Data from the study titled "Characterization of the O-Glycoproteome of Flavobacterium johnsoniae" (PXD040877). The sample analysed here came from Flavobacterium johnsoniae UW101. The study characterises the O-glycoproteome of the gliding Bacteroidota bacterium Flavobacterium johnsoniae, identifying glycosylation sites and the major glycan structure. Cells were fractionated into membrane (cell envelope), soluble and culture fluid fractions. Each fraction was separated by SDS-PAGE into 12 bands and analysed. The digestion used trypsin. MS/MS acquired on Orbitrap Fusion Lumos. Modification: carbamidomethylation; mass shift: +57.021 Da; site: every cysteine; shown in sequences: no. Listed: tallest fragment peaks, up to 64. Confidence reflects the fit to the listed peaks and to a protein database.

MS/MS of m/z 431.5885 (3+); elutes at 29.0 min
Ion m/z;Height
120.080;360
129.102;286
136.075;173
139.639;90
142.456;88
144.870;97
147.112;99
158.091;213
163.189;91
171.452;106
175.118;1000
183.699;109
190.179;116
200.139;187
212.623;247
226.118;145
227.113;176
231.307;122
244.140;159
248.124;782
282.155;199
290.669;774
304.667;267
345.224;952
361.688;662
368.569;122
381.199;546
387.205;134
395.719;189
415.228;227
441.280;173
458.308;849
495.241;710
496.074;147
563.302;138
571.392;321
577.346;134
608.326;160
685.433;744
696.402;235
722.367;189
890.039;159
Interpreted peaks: 158.09: y1-NH3+ | 175.12: y1+ | 227.11: b2-NH3+ | 244.14: b2+ | 248.12: b4++ | 304.67: b5++ | 345.22: y3+ | 361.69: b6++ | 381.20: b3+ | 441.28: y4-NH3+ | 458.31: y4+ | 495.24: b4+ | 571.39: y5+ | 608.33: b5+ | 685.43: y6+ | 722.37: b6+
Candidates: {"SRHNINLLGLR": "99%"}
Elemental formula: C55H97N21O15 | Calculated mass: 1291.7473 Da | Intensity explained: 62% | Cleavages seen: 8 of 10 | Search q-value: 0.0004 | Protein match: Mg-chelatase subunit ChlI-like protein (Fjoh_4336, A5FBS5) | Observed mass: 1291.744 Da | Specificity: one end was not made by the enzyme